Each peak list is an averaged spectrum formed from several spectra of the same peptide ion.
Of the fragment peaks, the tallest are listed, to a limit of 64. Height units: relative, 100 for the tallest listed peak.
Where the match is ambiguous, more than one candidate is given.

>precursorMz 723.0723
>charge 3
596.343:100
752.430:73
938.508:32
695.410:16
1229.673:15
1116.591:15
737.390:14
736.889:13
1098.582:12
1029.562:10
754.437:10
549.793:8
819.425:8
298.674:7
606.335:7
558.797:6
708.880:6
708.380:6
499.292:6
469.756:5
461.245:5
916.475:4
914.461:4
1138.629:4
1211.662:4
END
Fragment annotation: {"y(5)^2+": 298.67, "y(8)-NH3^2+": 461.25, "y(8)^2+": 469.76, "y(4)": 499.29, "b(11)-H2O^2+": 549.79, "b(11)^2+": 558.80, "y(5)": 596.34, "b(12)-H2O^2+": 606.34, "y(6)": 695.41, "b(13)^2+": 708.38, "b(13)^2+ iso1": 708.88, "b(14)^2+": 736.89, "b(14)^2+ iso1": 737.39, "y(7)": 752.43, "b(8)": 819.43, "b(9)": 916.48, "y(8)": 938.51, "b(10)": 1029.56, "b(11)-H2O": 1098.58, "b(11)": 1116.59, "y(10)": 1138.63, "b(12)-H2O": 1211.66, "b(12)": 1229.67}
Best hit: ALLATHPDPISIWGVPLNPR (prob. 90%)
Intensity explained: 97%
Bond coverage: 9 of 19

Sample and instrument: Sample: Zea mays. Fragmentation = CID.